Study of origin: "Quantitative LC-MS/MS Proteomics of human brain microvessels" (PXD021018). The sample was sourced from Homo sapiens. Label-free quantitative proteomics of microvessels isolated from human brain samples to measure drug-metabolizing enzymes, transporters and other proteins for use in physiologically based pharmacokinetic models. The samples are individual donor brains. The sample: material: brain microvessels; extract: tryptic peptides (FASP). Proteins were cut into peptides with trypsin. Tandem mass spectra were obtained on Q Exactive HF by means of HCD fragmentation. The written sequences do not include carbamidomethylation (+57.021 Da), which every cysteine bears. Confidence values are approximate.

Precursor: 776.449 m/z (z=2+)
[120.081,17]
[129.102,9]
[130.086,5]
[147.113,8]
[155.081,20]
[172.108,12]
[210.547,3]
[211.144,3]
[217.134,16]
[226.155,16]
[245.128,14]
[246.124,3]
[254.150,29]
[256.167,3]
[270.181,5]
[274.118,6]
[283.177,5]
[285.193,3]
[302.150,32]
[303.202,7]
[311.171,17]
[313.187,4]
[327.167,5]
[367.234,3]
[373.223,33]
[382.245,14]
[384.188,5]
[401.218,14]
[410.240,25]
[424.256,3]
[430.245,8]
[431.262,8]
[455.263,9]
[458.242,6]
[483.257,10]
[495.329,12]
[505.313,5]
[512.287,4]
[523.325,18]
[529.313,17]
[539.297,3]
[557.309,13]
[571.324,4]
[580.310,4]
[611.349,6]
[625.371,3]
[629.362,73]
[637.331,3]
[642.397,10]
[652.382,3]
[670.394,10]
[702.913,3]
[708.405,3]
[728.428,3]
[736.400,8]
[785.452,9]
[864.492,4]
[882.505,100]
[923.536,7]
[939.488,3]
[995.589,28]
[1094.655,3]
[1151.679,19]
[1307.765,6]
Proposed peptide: FPGVGVLPGVPTGAGVK
ID confidence: high
Calculated mass: 1550.8821 Da
Intensity explained: 85%
Bonds covered: 13 of 16
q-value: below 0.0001
Protein match: Elastin (ELN, P15502)
Location: 160-176
Species: Homo sapiens
Peak assignments: 147.113 y(1) +K; 303.202 y(3) +GV; 431.262 y(5) +GA; 629.362 y(7) +PT; 728.428 y(8) +V; 785.452 y(9) +G; 882.505 y(10) +P; 995.589 y(11) +L; 1094.655 y(12) +V; 1151.679 y(13) +G; 1307.765 y(15) +GV; 702.913 y(16)^2+ +P; 245.128 b(2) +FP; 302.150 b(3) +G; 401.218 b(4) +V; 458.242 b(5) +G; 557.309 b(6) +V; 670.394 b(7) +L; 923.536 b(10) +PGV; 129.102 y(1)-H2O; 130.086 y(1)-NH3; 285.193 y(3)-H2O; 611.349 y(7)-H2O; 864.492 y(10)-H2O; 539.297 b(6)-H2O; 652.382 b(7)-H2O; 217.134 a(2); 373.223 a(4); 430.245 a(5); 529.313 a(6); 642.397 a(7); 155.081 internal-PG; 211.144 internal-LP; 254.150 internal-PGV; 256.167 internal-VGV; 270.181 internal-GVL; 311.171 internal-PGVG; 313.187 internal-GVGV; 327.167 internal-PTGA; 367.234 internal-GVLP; 384.188 internal-PTGAG; 410.240 internal-PGVGV; 483.257 internal-PTGAGV; 523.325 internal-PGVGVL; 120.081 imm. F